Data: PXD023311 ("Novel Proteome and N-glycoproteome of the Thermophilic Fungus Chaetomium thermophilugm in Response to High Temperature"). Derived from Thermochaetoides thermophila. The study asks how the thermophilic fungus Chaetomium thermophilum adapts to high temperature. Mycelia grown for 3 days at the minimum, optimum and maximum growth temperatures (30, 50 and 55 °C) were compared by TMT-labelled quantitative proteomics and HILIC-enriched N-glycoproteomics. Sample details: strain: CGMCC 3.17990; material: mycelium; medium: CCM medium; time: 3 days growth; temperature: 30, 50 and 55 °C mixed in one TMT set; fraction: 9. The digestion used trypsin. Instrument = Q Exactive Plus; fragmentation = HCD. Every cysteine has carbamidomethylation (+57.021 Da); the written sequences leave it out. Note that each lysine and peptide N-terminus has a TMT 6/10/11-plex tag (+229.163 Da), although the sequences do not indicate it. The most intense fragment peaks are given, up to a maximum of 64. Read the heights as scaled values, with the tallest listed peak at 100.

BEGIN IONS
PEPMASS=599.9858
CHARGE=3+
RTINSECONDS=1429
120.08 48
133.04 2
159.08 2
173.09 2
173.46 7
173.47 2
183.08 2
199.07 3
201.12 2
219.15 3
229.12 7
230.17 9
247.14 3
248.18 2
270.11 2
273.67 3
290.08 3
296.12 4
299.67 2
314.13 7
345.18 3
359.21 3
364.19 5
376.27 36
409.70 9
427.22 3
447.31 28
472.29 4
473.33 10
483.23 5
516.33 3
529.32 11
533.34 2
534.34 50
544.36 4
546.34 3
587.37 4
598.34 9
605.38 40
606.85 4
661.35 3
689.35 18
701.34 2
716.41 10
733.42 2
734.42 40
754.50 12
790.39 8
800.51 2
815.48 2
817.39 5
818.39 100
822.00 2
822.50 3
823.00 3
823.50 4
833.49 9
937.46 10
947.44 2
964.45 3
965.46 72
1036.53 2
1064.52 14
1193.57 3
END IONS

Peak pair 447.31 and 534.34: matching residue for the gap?
The spacing of 87.03 matches serine (S), whose residue mass is 87.03.

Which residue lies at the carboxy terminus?
Lysine, symbol K.

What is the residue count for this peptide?
Peptide length = 12 residues.

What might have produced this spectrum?
ELGCEFVEASAK
Confidence: 0.99
Other contenders: -

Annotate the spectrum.
y1+	376.27
y2+	447.31
y3+	534.34
y4+	605.38
y5+	734.42
y6+	833.49
b1+	359.21
b2+	472.29
b3+	529.32
b4+	689.35
b5+	818.39
b6+	965.46
b7+	1064.52
b8+	1193.57
y3-H2O+	516.33
y4-H2O+	587.37
y5-H2O+	716.41
y6-H2O+	815.48
b6-H2O+	947.44
a4+	661.35
a5+	790.39
a6+	937.46
a7+	1036.53
int. AS	159.08
int. VE-CO	201.12
int. FV-CO	219.15
int. VE	229.12
int. FV	247.14
int. CE	290.08
imm(F)	120.08
imm(C(cam))	133.04
cleaved tag	230.17